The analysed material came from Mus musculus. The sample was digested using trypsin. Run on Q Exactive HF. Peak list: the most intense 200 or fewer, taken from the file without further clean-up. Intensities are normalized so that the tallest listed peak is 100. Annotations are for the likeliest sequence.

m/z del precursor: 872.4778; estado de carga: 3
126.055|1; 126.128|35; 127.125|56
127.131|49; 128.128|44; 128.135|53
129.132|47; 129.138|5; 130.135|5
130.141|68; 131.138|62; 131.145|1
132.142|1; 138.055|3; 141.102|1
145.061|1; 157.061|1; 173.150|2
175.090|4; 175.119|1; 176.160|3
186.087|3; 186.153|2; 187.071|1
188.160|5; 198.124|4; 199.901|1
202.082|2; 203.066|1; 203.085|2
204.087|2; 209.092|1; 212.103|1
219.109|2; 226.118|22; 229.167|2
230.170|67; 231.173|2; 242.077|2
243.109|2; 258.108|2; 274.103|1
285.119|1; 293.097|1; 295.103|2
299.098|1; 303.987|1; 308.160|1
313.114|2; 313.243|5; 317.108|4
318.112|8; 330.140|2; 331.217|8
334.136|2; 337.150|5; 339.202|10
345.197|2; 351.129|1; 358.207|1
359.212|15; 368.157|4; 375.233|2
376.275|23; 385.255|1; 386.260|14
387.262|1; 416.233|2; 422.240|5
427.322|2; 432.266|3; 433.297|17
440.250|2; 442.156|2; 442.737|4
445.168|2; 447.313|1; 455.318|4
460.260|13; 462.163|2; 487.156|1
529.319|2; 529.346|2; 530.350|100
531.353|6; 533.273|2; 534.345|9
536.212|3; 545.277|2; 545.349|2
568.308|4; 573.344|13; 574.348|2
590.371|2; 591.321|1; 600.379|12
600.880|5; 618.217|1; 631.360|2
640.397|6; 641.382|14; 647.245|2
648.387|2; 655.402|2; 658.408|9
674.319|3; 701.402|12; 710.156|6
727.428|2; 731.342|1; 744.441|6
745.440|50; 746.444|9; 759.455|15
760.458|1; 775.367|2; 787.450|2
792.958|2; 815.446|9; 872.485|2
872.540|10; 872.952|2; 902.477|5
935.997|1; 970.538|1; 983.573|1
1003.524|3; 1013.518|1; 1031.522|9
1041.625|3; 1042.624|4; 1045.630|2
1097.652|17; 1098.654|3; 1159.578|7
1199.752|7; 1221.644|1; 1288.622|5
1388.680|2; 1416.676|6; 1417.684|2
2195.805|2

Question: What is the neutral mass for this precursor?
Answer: 2614.412 Da; that is (m/z − 1.00728) times 3.

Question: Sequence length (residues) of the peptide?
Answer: A total of 17 residues.

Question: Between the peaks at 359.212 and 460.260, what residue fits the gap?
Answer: Gap 101.048: threonine (T), residue mass 101.048.

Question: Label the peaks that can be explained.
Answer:
376.275 → y1
433.297 → y2
534.345 → y3
648.387 → y4
745.440 → y5
1199.752 → y7
600.379 → y7^2+
792.958 → y10^2+
359.212 → b1
460.260 → b2
573.344 → b3
701.402 → b4
815.446 → b5
902.477 → b6
1031.522 → b7
1159.578 → b8
1288.622 → b9
1416.676 → b10
935.997 → b12^2+
631.360 → y4-NH3
727.428 → y5-H2O
655.402 → y8-H2O^2+
1013.518 → b7-H2O
331.217 → a1
432.266 → a2
545.349 → a3
787.450 → a5
1003.524 → a7
1388.680 → a10
330.140 → int QNS
230.170 → tag ion
126.128 → tag reporter
127.125 → tag reporter
127.131 → tag reporter
128.128 → tag reporter
128.135 → tag reporter
129.132 → tag reporter
129.138 → tag reporter
130.135 → tag reporter
130.141 → tag reporter
131.138 → tag reporter
131.145 → tag reporter
132.142 → tag reporter isotope
231.173 → tag ion isotope
574.348 → b3 isotope
600.880 → y7^2+ isotope
746.444 → y5 isotope
1417.684 → b10 isotope

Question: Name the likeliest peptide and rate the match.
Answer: [TMT6plex]-ETLQNSEQEQPK[TMT6plex]PNTGK[TMT6plex] - near certain, 99%

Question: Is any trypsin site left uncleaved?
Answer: Zero.

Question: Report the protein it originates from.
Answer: Leucine-rich repeat flightless-interacting protein 1 (Lrrfip1, Q3UZ39), residues 260 to 276.